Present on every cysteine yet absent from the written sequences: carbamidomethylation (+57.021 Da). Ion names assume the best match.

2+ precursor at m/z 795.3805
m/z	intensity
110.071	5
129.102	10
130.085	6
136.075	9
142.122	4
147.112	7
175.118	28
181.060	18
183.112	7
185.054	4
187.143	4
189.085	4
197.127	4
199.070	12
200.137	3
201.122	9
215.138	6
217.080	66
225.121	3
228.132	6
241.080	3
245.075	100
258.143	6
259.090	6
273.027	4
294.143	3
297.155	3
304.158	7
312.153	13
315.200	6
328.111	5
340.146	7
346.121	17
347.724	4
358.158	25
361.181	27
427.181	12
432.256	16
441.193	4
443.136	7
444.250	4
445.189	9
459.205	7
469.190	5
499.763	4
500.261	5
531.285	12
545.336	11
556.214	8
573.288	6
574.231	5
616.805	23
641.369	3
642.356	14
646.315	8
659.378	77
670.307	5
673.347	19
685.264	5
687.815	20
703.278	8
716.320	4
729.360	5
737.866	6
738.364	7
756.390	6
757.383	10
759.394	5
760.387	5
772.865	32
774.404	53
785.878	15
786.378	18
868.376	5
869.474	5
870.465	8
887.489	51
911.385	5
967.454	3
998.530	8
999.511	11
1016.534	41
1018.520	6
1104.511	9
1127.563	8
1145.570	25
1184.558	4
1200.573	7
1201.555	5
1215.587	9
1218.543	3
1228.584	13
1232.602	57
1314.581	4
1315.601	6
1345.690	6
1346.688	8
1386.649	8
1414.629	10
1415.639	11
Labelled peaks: 147.112 y1 +K, 432.256 y3 +RE, 545.336 y4 +L, 659.378 y5 +N, 774.404 y6 +N(+0.98), 887.489 y7 +I, 444.250 y7++, 1016.534 y8 +E, 1145.570 y9 +E, 573.288 y9++, 1232.602 y10 +S, 616.805 y10++, 1345.690 y11 +L, 673.347 y11++, 737.866 y12++ +E, 245.075 b2 +DE, 358.158 b3 +L, 445.189 b4 +S, 574.231 b5 +E, 703.278 b6 +E, 129.102 y1-H2O, 130.085 y1-NH3, 258.143 y2-H2O, 641.369 y5-H2O, 642.356 y5-NH3, 756.390 y6-H2O, 757.383 y6-NH3, 869.474 y7-H2O, 870.465 y7-NH3, 999.511 y8-NH3, 499.763 y8-H2O++, 500.261 y8-NH3++, 1127.563 y9-H2O, 729.360 y12-NH3++, 340.146 b3-H2O, 427.181 b4-H2O, 685.264 b6-H2O, 217.080 a2, 786.378 p-H2O++, 183.112 internal LS-H2O, 200.137 internal NL-CO, 201.122 internal LS, 228.132 internal NL, 241.080 internal EE-H2O, 259.090 internal EE, 328.111 internal SEE-H2O, 346.121 internal SEE, 459.205 internal ELSE, 738.364 y12++ isotope, 1346.688 y11 isotope
Likeliest peptide: DELSEEIN(+0.98)NLREK, 0.99
Mods: deamidation on N8 | Molecular formula: C65H108N18O28 | Theoretical neutral mass: 1588.7580 Da | Precursor error: -7.3 ppm | Intensity explained: 67% | Organism: Homo sapiens | Precursor neutral mass: 1588.746 Da

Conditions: This one is from Homo sapiens. Peptides were generated by digestion with trypsin. Fragmentation was done with HCD.